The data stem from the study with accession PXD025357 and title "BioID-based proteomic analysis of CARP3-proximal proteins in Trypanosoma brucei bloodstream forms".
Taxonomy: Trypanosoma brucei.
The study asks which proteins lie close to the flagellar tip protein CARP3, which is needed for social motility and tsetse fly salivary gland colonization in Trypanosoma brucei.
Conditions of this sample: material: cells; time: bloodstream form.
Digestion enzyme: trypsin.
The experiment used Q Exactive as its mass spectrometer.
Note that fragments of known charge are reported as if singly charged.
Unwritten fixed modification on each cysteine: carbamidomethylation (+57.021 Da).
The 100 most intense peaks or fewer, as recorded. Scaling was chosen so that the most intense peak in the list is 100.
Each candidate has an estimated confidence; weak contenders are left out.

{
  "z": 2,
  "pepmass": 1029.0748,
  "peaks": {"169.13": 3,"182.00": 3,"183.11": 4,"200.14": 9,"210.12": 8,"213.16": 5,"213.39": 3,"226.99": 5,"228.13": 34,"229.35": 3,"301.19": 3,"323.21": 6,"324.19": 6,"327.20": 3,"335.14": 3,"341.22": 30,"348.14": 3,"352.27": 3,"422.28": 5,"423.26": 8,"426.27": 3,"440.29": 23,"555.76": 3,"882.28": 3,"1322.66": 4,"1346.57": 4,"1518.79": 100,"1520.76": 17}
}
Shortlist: {"QVIVVPVSLENAAYAQTVR": 0.90}
PTMs: none | Monoisotopic mass: 2056.1317 Da | Intensity explained: 78% | Bonds covered: 5 of 18 | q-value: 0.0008 | Protein: threonine--tRNA ligase (Tb05.28F8.150, Q57W54) | Organism: Trypanosoma brucei | Stretches of unproven order: Q1-V2, P6-V7, S8-R19
Assignments:
mz,ion
200.14,a(2)+
210.12,b(2)-H2O+
213.16,internal-VI
228.13,b(2)+
323.21,b(3)-H2O+
324.19,b(3)-NH3+
341.22,b(3)+
422.28,b(4)-H2O+
423.26,b(4)-NH3+
440.29,b(4)+
1322.66,y(12)+
1518.79,y(14)+